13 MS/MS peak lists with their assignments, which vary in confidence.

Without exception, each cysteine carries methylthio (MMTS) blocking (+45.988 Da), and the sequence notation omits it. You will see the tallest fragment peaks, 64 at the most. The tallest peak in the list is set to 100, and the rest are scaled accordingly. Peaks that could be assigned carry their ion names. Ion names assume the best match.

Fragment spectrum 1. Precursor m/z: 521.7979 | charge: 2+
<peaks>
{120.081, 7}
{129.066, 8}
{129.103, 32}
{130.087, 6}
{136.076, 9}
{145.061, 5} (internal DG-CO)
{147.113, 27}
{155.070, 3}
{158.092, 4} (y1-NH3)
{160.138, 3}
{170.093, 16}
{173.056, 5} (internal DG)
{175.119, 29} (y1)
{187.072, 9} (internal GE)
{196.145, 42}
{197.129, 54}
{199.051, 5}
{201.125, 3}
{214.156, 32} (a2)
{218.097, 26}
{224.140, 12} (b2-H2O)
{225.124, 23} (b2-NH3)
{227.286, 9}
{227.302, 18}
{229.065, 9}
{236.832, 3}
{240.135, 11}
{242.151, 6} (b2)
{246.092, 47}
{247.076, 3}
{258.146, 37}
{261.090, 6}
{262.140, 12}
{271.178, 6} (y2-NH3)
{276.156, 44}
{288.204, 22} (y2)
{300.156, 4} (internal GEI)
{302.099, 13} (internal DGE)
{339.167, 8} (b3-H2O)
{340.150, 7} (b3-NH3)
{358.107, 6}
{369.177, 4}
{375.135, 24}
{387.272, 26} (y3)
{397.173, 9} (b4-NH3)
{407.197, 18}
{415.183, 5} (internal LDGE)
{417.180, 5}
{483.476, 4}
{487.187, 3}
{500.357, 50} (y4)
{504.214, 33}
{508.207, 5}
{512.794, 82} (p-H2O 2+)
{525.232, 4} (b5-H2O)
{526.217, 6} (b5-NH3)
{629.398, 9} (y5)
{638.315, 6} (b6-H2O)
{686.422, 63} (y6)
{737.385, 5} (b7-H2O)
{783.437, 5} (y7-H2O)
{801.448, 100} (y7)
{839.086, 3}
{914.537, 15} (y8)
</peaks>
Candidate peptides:
#1 QLDGEIVIR (0.75)

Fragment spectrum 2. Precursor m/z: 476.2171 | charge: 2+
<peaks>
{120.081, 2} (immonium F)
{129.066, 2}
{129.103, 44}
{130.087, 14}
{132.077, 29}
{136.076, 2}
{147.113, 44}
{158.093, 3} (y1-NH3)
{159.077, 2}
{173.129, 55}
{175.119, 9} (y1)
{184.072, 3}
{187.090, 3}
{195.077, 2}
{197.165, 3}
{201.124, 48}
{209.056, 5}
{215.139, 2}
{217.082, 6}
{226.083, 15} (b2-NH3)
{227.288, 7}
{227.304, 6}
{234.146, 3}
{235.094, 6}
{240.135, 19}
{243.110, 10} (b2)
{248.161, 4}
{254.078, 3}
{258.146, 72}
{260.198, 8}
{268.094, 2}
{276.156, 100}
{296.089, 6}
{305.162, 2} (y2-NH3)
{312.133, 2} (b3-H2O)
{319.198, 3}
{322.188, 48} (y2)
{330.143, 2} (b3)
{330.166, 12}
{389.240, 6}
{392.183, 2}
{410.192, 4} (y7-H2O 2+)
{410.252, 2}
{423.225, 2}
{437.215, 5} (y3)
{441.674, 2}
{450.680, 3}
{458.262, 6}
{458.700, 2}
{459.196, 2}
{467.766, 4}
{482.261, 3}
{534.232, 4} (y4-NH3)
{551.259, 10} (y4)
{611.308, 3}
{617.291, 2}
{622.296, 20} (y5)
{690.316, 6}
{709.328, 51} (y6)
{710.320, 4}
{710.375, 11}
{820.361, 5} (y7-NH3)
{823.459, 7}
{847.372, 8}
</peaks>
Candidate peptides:
#1 NQSANDFR (0.99)
PTMs: none | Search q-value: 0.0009 | Order taken from the database: N1-Q2

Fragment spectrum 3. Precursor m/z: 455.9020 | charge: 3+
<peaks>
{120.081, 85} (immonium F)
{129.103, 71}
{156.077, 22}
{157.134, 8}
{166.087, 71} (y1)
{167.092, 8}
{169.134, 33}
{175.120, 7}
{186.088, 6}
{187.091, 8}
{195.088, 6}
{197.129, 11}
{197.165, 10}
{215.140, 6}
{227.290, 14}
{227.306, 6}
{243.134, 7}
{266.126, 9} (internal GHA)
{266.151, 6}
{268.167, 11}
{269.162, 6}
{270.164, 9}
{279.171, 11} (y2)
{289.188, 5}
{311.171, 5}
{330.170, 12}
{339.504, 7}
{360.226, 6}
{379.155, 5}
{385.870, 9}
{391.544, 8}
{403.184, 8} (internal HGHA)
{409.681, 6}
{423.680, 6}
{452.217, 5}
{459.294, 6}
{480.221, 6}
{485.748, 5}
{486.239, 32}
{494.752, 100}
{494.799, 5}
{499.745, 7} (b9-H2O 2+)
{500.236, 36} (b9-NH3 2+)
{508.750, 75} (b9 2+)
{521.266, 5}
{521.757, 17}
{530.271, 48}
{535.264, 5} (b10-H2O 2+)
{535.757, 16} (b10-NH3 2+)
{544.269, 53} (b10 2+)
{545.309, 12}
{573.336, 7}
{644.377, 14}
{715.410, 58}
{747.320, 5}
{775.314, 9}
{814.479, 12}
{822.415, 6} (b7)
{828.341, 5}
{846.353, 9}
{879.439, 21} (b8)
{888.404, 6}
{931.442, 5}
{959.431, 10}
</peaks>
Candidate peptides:
#1 KLEEGQHGHALF (0.90)
PTMs: none | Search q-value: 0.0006 | Order taken from the database: K1-H7

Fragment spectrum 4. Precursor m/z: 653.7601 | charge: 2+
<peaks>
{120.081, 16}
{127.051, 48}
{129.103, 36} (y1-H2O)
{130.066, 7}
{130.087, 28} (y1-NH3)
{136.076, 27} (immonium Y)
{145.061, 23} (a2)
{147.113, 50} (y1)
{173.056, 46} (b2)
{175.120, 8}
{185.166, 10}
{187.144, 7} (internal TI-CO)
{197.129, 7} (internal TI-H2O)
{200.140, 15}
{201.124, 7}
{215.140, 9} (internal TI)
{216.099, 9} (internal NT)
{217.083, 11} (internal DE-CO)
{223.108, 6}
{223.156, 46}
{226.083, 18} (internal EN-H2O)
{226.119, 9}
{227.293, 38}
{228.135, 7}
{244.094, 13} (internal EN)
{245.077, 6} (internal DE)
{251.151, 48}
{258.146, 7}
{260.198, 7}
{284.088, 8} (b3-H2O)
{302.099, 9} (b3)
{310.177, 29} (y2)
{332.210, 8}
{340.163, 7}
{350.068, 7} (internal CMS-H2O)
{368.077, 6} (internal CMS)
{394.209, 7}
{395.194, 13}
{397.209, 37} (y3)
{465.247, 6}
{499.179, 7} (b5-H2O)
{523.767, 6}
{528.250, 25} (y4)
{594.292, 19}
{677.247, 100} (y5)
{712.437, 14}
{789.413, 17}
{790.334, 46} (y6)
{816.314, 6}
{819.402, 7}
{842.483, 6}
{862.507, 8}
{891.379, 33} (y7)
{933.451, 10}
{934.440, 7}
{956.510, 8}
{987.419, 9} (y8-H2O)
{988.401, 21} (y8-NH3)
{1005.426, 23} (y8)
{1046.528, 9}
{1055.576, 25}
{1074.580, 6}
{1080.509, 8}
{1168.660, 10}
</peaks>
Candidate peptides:
#1 GDENTICMSYK (0.99)
PTMs: only the fixed ones | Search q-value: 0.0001 | Species: Arabidopsis thaliana | Order taken from the database: G1-D2

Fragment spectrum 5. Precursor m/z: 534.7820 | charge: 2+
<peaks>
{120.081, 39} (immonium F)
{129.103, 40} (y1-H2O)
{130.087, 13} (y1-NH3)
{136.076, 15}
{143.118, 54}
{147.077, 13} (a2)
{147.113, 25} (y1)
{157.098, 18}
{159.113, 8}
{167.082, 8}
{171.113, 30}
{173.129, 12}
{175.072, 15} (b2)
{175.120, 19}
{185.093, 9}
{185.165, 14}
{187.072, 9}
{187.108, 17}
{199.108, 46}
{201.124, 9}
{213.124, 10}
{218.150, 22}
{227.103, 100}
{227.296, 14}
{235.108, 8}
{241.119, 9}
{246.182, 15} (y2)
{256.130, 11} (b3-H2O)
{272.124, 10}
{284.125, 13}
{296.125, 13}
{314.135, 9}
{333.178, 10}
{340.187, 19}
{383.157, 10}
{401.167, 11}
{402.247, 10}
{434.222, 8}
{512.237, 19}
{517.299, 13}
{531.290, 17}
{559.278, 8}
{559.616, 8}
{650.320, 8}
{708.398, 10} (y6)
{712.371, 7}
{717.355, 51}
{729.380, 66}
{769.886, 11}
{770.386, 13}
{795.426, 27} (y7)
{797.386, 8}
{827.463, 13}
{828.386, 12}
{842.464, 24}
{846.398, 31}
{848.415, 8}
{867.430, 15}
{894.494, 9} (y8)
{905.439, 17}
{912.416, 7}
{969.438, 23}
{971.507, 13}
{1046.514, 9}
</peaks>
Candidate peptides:
#1 SSVSTVFDVK (0.99)
PTMs: none | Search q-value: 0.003 | Order taken from the database: T5-D8

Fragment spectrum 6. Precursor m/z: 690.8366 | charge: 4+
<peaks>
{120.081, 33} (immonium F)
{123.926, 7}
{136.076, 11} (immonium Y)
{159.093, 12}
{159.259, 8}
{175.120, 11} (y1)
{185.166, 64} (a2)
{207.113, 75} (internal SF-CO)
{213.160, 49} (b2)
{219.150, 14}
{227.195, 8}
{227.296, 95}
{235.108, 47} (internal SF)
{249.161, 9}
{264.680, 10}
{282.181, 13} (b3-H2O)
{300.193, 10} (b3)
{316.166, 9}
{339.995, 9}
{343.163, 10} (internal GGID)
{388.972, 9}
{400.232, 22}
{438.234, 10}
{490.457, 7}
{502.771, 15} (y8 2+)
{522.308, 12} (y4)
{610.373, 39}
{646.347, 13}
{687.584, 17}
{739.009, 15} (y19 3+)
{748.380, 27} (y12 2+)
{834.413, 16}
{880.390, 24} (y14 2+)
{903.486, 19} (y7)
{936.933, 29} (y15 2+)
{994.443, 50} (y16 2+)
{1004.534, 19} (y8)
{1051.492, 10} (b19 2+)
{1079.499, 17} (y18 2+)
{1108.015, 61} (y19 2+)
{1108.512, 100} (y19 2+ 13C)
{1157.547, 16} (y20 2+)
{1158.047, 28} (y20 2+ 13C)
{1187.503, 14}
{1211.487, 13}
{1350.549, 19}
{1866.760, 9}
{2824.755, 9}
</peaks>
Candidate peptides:
#1 IVSFVGGIDLCDGRYDTPFHSLFR (0.50)
#2 IVSFVGGLDLCDGRYDTPFHSLFR (0.50)
The sequence fits with Ile and with Leu.

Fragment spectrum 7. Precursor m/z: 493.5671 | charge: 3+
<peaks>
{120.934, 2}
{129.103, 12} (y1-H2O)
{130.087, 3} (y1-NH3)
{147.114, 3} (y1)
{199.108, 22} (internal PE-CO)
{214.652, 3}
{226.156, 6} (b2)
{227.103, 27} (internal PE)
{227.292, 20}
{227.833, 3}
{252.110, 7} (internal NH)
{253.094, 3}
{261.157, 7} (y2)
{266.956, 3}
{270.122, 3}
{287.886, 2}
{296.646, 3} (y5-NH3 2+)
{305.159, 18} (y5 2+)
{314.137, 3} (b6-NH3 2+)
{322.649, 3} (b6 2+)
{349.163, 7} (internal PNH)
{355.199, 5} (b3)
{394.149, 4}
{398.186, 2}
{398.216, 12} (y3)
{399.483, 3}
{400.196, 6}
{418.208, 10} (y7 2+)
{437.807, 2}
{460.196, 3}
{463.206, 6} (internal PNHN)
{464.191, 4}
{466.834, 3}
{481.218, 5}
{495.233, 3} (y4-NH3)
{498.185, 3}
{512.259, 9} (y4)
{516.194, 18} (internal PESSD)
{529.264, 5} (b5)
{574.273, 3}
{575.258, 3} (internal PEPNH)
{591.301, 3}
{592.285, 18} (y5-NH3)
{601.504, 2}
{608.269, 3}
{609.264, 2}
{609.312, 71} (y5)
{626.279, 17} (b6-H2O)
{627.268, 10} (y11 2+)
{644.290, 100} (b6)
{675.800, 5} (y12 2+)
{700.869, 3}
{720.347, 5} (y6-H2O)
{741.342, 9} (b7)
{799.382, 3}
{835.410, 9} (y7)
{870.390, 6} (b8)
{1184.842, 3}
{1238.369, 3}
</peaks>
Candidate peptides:
#1 KPESSDPEPNHNK (0.99)
PTMs: none | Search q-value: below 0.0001 | Order taken from the database: none

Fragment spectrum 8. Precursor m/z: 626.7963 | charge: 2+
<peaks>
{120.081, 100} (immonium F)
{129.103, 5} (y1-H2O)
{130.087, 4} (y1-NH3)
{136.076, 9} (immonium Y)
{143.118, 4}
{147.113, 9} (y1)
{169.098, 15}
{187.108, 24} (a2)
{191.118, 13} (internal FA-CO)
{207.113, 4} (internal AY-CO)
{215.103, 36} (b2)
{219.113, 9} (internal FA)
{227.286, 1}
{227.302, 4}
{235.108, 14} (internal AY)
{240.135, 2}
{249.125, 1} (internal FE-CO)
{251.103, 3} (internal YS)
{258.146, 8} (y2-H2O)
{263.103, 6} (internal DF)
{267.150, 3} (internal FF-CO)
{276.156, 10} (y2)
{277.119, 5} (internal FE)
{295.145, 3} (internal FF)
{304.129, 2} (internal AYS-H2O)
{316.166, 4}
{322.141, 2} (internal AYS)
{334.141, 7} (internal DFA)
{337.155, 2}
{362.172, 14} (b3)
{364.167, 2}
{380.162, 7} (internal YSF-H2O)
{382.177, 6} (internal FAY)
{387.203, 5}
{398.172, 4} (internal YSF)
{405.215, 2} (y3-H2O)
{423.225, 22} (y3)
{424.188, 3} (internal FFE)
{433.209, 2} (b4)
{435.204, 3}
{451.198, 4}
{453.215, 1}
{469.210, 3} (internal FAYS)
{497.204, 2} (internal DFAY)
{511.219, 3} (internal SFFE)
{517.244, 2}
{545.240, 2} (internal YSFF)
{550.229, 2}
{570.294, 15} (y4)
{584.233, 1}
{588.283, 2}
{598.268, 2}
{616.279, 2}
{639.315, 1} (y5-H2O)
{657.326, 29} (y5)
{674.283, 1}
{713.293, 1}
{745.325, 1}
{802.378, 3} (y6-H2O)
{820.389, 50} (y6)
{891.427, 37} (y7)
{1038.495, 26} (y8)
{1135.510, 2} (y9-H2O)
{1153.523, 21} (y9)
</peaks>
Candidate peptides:
#1 VDFAYSFFEK (0.99)
PTMs: none | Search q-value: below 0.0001 | Order taken from the database: none

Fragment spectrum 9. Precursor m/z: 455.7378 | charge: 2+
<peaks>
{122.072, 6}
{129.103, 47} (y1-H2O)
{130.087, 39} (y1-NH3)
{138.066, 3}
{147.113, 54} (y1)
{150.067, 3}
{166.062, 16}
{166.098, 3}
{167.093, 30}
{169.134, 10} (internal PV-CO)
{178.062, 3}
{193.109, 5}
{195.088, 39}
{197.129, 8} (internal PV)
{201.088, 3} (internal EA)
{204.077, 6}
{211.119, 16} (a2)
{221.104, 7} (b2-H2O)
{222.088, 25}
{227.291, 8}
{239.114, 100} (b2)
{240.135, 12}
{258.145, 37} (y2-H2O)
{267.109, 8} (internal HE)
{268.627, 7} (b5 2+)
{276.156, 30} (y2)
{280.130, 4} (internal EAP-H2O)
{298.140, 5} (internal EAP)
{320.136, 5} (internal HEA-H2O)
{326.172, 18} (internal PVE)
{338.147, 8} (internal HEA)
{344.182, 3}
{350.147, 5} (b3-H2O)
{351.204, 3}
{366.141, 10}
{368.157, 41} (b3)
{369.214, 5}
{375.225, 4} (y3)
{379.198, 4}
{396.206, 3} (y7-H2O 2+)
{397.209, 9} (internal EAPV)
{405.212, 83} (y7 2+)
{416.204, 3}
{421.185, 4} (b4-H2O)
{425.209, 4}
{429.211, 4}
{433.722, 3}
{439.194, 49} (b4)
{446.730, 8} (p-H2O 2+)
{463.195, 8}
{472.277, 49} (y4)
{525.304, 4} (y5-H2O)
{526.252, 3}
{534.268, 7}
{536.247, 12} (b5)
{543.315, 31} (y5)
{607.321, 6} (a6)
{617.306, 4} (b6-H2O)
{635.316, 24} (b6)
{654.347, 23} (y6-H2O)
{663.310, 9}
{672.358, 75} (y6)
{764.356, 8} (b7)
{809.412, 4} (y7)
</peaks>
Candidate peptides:
#1 THEAPVEK (0.90)
PTMs: none | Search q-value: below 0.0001 | Order taken from the database: none

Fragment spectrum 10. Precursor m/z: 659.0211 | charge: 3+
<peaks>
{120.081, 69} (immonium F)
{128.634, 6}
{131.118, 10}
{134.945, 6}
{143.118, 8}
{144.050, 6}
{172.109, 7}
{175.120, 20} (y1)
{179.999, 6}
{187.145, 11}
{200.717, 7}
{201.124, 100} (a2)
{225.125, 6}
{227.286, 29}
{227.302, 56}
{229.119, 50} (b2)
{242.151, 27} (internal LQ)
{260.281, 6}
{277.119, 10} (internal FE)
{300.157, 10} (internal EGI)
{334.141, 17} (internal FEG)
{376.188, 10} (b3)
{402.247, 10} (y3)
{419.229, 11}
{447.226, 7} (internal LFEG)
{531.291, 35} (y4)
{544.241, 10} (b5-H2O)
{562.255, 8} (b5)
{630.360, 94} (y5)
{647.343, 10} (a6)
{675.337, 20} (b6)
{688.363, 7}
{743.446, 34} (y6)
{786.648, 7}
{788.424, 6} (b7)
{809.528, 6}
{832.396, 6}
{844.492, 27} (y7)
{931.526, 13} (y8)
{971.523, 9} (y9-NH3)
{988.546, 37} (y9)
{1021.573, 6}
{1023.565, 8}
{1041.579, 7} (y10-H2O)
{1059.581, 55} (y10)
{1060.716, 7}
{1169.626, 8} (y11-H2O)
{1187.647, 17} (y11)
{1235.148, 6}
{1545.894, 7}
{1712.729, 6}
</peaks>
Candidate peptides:
#1 DLFEGILQAGSTIVENLR (0.99)
PTMs: none | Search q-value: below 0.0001 | Order taken from the database: D1-L2, E4-G5, N16-L17

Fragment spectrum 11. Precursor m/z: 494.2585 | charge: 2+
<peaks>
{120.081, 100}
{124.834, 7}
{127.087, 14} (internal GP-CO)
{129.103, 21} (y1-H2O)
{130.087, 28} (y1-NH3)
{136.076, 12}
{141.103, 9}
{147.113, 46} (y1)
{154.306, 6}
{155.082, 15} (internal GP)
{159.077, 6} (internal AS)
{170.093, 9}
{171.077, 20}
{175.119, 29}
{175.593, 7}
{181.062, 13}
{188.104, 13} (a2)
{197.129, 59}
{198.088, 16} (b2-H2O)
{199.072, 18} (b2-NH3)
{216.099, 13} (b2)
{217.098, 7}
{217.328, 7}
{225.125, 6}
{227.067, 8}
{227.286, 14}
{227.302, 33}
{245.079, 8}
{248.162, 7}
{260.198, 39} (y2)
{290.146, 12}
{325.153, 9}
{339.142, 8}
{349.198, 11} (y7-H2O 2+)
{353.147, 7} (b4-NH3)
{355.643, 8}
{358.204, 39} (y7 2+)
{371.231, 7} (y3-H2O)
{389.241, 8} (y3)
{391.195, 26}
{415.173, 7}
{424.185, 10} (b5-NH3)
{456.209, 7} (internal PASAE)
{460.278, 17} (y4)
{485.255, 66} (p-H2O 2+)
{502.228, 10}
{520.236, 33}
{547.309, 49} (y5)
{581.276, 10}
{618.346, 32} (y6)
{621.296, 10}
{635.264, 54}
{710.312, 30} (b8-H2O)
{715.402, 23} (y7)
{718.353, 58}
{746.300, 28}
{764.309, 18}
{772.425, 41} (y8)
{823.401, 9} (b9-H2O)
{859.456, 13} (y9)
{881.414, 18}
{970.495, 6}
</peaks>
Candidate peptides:
#1 QSGPASAEIK (0.99)
PTMs: none | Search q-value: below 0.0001 | Order taken from the database: none

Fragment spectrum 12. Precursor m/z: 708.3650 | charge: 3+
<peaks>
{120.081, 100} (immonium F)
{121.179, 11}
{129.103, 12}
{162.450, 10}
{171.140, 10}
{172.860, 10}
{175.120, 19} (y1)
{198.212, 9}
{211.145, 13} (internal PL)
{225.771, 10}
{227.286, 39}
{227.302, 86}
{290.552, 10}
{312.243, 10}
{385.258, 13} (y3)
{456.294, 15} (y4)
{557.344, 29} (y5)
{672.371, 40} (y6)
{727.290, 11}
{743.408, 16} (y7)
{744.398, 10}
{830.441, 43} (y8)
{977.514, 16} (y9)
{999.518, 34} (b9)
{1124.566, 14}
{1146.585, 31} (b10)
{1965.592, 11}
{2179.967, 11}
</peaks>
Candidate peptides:
#1 SSEDTRPLLFFSADTAPIR (0.99)
PTMs: none | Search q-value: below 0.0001 | Order taken from the database: S1-L9, P17-I18

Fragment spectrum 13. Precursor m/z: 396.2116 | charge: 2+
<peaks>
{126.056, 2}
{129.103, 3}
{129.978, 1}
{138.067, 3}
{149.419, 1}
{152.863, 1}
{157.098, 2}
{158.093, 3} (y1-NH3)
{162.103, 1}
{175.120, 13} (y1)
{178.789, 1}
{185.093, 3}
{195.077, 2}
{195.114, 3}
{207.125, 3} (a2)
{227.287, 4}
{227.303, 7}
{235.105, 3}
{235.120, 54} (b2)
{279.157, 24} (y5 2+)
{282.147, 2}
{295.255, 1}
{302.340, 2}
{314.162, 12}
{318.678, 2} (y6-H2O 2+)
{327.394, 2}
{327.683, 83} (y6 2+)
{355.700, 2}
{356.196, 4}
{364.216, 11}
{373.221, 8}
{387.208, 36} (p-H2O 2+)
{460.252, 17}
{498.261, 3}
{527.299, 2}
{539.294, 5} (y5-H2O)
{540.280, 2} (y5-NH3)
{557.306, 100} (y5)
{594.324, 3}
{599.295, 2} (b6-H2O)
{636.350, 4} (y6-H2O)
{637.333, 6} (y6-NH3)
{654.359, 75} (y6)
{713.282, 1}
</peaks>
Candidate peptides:
#1 HPAPVDR (0.80)
#2 HPPAVDR (0.15)
The peaks leave doubt about the order of one residue pair.

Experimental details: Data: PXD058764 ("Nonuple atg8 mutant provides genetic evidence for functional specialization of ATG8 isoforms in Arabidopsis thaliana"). The origin of the sample is Arabidopsis thaliana. Sample conditions: strain: Col-0; material: seedlings, 7-day-old; extract: streptavidin pull-down of biotinylated proteins, on-bead trypsin digest. For digestion, trypsin was used. MS/MS on Orbitrap Exploris 480, fragmentation by HCD.